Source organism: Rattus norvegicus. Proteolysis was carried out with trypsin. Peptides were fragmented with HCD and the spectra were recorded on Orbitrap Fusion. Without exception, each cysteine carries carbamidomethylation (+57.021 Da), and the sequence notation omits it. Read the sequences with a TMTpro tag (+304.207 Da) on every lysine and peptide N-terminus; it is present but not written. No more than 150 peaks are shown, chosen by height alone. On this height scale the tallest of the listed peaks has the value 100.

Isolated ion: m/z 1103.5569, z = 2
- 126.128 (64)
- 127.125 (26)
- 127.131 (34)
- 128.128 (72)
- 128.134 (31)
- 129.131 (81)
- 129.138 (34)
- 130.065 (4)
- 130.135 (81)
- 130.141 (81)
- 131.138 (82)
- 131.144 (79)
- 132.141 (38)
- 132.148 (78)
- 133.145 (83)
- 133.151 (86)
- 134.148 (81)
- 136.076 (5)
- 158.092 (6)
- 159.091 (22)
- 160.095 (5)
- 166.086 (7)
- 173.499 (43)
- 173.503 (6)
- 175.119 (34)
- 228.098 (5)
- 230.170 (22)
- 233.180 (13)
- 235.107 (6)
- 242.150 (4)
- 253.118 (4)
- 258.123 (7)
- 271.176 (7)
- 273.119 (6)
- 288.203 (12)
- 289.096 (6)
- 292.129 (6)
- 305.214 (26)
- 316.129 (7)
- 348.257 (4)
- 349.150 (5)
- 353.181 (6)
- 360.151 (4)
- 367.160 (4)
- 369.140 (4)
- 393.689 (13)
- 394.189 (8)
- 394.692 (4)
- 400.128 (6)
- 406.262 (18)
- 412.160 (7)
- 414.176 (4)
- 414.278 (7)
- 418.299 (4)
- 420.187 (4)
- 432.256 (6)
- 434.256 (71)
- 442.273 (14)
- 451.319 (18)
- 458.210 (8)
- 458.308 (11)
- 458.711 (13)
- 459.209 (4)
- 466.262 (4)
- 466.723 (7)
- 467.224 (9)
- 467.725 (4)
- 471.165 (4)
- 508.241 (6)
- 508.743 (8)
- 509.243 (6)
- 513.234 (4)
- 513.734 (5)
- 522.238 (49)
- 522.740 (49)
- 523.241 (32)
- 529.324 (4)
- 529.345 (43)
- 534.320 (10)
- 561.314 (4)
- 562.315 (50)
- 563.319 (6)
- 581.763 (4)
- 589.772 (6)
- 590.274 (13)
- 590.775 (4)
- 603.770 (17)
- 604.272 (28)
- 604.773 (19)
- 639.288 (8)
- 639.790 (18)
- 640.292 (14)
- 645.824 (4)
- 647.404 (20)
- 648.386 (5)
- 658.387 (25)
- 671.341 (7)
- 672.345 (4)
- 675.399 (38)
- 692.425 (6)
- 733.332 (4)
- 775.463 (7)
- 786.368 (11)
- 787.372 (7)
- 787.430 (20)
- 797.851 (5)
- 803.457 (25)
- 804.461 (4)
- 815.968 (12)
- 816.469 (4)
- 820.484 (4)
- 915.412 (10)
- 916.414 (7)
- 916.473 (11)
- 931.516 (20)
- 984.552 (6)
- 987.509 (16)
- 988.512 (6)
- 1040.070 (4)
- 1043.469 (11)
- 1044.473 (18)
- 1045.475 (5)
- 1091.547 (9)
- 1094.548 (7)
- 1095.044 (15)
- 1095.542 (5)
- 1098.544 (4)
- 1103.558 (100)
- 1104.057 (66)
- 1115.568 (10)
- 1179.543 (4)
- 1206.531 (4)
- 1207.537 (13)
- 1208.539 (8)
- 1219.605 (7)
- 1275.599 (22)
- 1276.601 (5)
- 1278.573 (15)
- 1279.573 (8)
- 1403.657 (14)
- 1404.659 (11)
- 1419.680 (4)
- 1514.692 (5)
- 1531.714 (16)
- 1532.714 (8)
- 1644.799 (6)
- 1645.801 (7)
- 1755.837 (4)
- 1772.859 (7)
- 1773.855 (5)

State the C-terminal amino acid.
R, arginine.

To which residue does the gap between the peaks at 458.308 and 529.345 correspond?
Measured gap 71.037 versus residue mass 71.037: a match to alanine (A).

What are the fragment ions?
175.119: y1 +R | 288.203: y2 +L | 458.308: y4 +GL | 529.345: y5 +A | 658.387: y6 +E | 787.430: y7 +E | 916.473: y8 +E | 987.509: y9 +A | 1115.568: y10 +Q | 1275.599: y11 +C | 1403.657: y12 +Q | 1531.714: y13 +Q | 1644.799: y14 +L | 1772.859: y15 +Q | 434.256: b1 +E | 562.315: b2 +Q | 675.399: b3 +L | 803.457: b4 +Q | 931.516: b5 +Q | 1091.547: b6 +C | 1219.605: b7 +Q | 1419.680: b9 +AE | 158.092: y1-NH3 | 271.176: y2-NH3 | 1098.544: y10-NH3 | 1514.692: y13-NH3 | 1755.837: y15-NH3 | 406.262: a1 | 534.320: a2 | 647.404: a3 | 775.463: a4 | 1094.548: p-H2O²⁺ | 1095.044: p-NH3²⁺ | 1103.558: p²⁺ | 242.150: int. QL | 289.096: int. QC | 305.214: whole tag | 126.128: tag reporter | 127.125: tag reporter | 127.131: tag reporter | 128.128: tag reporter | 128.134: tag reporter | 129.131: tag reporter | 129.138: tag reporter | 130.135: tag reporter | 130.141: tag reporter | 131.138: tag reporter | 131.144: tag reporter | 132.141: tag reporter | 132.148: tag reporter | 133.145: tag reporter | 133.151: tag reporter | 134.148: tag reporter | 563.319: b2 isotope | 804.461: b4 isotope | 988.512: y9 isotope | 1095.542: p-NH3²⁺ isotope | 1104.057: p²⁺ isotope | 1276.601: y11 isotope | 1404.659: y12 isotope | 1532.714: y13 isotope | 1645.801: y14 isotope | 1773.855: y15 isotope

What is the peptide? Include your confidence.
EQLQQCQAEEEAGLLR - very high

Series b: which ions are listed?
b1, b2, b3, b4, b5, b6, b7 and b9.

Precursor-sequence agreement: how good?
Theory gives m/z 1103.5583; the error is then -1.3 ppm.